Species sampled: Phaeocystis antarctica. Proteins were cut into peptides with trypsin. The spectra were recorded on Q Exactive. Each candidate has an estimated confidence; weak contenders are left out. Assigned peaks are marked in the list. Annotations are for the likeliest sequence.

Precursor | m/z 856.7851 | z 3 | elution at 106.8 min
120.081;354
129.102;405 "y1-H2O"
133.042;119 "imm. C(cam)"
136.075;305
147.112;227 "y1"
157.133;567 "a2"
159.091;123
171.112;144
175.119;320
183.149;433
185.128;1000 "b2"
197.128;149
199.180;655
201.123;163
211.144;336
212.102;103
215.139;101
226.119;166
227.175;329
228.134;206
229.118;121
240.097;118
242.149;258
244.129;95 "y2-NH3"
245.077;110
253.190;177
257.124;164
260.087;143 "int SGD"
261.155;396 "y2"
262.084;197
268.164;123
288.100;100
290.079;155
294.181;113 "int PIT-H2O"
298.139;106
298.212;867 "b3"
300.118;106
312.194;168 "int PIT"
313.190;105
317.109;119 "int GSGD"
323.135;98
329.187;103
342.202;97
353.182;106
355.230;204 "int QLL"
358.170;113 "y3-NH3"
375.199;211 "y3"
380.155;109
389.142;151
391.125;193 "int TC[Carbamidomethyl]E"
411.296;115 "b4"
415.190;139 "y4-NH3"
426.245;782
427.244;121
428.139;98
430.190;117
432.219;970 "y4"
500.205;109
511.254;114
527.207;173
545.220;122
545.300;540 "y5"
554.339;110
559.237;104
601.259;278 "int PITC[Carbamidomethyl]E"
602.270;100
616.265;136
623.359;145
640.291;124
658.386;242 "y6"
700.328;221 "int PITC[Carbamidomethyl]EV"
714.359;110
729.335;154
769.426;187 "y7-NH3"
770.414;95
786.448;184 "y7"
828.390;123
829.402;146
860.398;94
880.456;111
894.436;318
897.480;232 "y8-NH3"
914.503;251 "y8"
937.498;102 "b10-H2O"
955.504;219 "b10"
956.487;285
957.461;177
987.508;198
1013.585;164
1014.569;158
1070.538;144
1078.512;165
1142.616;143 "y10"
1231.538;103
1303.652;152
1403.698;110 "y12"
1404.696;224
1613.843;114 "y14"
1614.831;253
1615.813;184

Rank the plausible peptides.
ALIIGSGDEVPITC[Carbamidomethyl]EVQQLLGNNK
Posterior probability: 0.99

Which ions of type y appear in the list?
y1, y2, y3, y4, y5, y6, y7, y8, y10, y12 and y14.

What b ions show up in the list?
b2, b3, b4 and b10.